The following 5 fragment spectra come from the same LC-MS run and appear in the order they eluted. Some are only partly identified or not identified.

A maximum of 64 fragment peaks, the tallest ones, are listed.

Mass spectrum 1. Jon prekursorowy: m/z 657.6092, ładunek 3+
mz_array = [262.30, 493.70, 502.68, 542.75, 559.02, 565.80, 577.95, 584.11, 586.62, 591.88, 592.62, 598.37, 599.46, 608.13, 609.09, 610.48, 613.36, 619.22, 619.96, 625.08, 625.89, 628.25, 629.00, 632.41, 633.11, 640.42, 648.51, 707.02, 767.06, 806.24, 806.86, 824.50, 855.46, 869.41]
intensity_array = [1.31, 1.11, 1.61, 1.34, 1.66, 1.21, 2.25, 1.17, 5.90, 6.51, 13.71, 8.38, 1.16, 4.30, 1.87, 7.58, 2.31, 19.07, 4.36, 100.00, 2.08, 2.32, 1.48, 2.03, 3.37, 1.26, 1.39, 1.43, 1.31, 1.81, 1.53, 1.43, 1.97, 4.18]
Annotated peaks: 625.08 (precursor-H3PO4 3+), 608.13 (b10-H3PO4 2+), 869.41 (y8)
Best match: S[+79.9663]RS[+79.9663]TS[+79.9663]KSKPNVPAESR [0.25]; S[+79.9663]RST[+79.9663]S[+79.9663]KSKPNVPAESR [0.10]; S[+79.9663]RSTS[+79.9663]KS[+79.9663]KPNVPAESR [0.10]; S[+79.9663]RS[+79.9663]TSKS[+79.9663]KPNVPAESR [0.10]
Precursor neutral mass: 1969.806 Da

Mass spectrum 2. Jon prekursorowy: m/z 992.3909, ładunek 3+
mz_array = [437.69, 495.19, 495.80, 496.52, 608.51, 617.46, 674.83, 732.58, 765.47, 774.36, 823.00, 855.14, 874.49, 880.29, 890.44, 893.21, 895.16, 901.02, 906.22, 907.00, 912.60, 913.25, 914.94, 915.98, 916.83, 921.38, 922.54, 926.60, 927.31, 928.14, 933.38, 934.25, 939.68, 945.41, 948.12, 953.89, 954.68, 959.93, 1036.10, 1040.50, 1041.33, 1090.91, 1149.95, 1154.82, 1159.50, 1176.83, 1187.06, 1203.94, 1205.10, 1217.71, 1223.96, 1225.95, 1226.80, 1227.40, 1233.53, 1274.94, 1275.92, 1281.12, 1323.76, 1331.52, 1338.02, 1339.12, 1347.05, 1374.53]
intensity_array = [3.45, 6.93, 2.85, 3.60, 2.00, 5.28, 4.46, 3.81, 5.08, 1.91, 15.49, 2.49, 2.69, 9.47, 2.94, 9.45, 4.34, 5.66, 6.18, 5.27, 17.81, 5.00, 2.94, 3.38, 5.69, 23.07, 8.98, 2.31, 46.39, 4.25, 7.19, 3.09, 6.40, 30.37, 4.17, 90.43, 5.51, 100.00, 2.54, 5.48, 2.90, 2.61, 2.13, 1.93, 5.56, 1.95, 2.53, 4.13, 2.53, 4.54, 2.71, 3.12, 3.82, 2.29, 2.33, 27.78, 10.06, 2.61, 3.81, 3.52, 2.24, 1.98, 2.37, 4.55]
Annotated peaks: 959.93 (precursor-H3PO4 3+), 927.31 (b16-H2O 2+), 1274.94 (y21 2+), 823.00 (y13 2+ or b15-H3PO4 2+), 880.29 (y14 2+), 893.21 (y22 3+), 1159.50 (b21-H3PO4 2+), 765.47 (b14-H3PO4 2+), 1374.53 (y23 2+), 1331.52 (b12), 1225.95 (y21-H3PO4 2+), 914.94 (y15-H3PO4 2+), 1223.96 (b22-H3PO4 2+), 874.49 (y7)
Best match: NLAKPGVTS[+79.9663]TS[+79.9663]DS[+79.9663]EDEDDQEGEKKR [0.35]; NLAKPGVT[+79.9663]STS[+79.9663]DS[+79.9663]EDEDDQEGEKKR [0.20]; NLAKPGVTST[+79.9663]S[+79.9663]DS[+79.9663]EDEDDQEGEKKR [0.10]; NLAKPGVT[+79.9663]S[+79.9663]TSDS[+79.9663]EDEDDQEGEKKR [0.10]
Precursor neutral mass: 2974.151 Da

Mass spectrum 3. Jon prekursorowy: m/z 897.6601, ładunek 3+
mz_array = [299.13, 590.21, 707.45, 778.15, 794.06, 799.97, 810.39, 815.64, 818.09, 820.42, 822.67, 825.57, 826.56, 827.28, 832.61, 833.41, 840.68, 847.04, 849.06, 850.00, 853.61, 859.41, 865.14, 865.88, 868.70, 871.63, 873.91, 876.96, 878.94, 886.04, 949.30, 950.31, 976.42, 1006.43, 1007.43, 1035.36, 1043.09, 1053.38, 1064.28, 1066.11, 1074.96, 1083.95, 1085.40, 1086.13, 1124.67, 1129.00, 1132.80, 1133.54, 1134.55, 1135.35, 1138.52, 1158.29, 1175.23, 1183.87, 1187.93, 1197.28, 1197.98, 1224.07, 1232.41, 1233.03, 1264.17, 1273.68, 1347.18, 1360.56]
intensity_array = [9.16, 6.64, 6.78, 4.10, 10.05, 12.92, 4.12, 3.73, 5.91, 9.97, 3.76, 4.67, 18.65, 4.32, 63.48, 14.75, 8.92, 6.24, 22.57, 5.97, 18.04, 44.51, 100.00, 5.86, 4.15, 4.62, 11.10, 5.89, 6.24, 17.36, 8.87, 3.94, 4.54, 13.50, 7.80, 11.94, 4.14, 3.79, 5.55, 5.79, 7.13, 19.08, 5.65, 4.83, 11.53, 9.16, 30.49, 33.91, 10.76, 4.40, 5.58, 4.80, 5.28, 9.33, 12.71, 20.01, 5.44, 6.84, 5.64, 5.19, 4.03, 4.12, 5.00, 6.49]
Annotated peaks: 865.14 (precursor-H3PO4 3+), 1132.80 (y19 2+), 1197.28 (y20 2+), 1083.95 (y19-H3PO4 2+), 1006.43 (y16 2+), 1187.93 (y20-H2O 2+), 1035.36 (y18-H3PO4 2+), 820.42 (y7), 1183.87 (y21-H3PO4 2+), 299.13 (b3), 949.30 (y8), 590.21 (y5), 1360.56 (y11), 1232.41 (y21 2+), 1064.28 (y9), 950.31 (y8 isotope)
Best match: NLAKPGVTS[+79.9663]TS[+79.9663]DS[+79.9663]EDEDDQEGEK [0.20]; NLAKPGVTST[+79.9663]S[+79.9663]DS[+79.9663]EDEDDQEGEK [0.20]; NLAKPGVT[+79.9663]STS[+79.9663]DS[+79.9663]EDEDDQEGEK [0.10]; NLAKPGVT[+79.9663]S[+79.9663]TSDS[+79.9663]EDEDDQEGEK [0.10]
Precursor neutral mass: 2689.958 Da

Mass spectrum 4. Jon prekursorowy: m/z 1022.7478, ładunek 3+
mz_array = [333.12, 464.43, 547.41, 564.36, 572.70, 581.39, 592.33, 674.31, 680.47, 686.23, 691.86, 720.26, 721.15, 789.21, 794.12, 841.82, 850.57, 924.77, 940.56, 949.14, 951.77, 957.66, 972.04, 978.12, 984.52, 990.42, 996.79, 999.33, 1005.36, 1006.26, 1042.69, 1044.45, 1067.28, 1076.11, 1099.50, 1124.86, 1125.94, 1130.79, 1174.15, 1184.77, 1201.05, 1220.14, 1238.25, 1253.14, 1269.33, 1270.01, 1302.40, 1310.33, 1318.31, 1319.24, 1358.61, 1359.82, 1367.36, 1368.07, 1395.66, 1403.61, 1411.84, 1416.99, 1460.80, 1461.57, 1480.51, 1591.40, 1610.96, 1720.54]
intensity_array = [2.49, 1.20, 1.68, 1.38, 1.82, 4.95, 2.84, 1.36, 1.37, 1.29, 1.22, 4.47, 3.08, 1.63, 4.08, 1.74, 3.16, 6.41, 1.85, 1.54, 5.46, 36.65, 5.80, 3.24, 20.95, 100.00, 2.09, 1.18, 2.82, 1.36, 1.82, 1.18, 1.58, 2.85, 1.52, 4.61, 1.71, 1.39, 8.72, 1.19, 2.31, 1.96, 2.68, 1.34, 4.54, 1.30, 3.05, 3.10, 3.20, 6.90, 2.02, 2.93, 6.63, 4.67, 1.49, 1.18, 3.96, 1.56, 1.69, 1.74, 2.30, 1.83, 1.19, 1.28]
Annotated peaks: 990.42 (precursor-H3PO4 3+), 1174.15 (y19 2+), 1367.36 (y11), 924.77 (b16-H2O 2+), 581.39 (b11 2+), 1124.86 (y19-H3PO4 2+), 794.12 (b14 2+), 1411.84 (b25-H3PO4 2+), 850.57 (b15 2+), 1302.40 (y22 2+), 592.33 (b6), 1238.25 (y20 2+), 333.12 (y3), 1480.51 (y12), 1358.61 (b23-H2O 2+)
Best match: HIVNGAKPNTES[+79.9663]EEIS[+79.9663]S[+79.9663]EDDELVGEK [0.75]; HIVNGAKPNT[+79.9663]ESEEIS[+79.9663]S[+79.9663]EDDELVGEK [0.20]
Species: Mus musculus
Precursor neutral mass: 3065.222 Da

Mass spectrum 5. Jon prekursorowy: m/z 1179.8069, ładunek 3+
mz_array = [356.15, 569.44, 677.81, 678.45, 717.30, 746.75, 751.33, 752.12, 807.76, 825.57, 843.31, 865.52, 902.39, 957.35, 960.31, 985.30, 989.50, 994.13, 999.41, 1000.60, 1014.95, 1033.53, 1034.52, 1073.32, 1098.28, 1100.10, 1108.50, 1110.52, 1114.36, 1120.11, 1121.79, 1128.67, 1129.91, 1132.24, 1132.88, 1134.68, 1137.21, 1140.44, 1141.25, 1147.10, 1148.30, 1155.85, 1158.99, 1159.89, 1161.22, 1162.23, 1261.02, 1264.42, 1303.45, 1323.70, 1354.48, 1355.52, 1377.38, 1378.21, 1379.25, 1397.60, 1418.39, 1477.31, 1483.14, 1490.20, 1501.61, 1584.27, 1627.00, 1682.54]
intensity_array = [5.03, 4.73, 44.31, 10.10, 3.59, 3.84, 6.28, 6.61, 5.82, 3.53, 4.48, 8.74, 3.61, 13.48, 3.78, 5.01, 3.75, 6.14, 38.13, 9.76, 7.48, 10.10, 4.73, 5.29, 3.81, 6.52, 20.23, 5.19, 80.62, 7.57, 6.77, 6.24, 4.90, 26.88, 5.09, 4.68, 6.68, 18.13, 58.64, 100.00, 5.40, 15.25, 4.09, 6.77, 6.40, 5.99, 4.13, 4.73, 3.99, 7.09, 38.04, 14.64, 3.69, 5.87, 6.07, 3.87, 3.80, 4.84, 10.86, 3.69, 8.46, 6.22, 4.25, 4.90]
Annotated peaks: 1147.10 (precursor-H3PO4 3+), 677.81 (y11 2+), 999.41 (y8), 1354.48 (y11), 1132.24 (b10-NH3), 1140.44 (b20 2+), 1155.85 (b21-H3PO4 2+), 1355.52 (y11 isotope), 957.35 (y16 2+), 1000.60 (y8 isotope), 865.52 (y14 2+), 1501.61 (y12), 1014.95 (y17 2+), 1137.21 (y19 2+), 751.33 (y12 2+), 1110.52 (y9-H2O), 1264.42 (b11), 902.39 (y7)
Best match: GKGNVETS[+79.9663]S[+79.9663]EDEDDLADLFPEEPGFEHAWR with an M+1 precursor [0.45]; GKGN[+0.9840]VETS[+79.9663]S[+79.9663]EDEDDLADLFPEEPGFEHAWR [0.20]; GKGNVET[+79.9663]SS[+79.9663]EDEDDLADLFPEEPGFEHAWR with an M+1 precursor [0.15]; GKGNVET[+79.9663]S[+79.9663]SEDEDDLADLFPEEPGFEHAWR with an M+1 precursor [0.10]
Species: Mus musculus
Precursor neutral mass: 3536.399 Da (M+1 peak)

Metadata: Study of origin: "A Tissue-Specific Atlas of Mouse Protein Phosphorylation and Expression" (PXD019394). The sample was prepared from Mus musculus. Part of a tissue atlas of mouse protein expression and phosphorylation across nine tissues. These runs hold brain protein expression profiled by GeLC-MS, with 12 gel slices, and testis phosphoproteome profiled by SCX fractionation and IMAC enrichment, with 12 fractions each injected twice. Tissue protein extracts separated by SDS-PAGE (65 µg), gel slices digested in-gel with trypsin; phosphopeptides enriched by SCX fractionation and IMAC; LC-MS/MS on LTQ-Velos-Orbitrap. Sample conditions: run type: fraction series; material: testis; extract: phosphopeptides, SCX-IMAC enrichment; fraction: 12. The digesting enzyme was trypsin. Fragmentation used: CID. Fragments were measured at unit resolution, so match them within 0.5 m/z.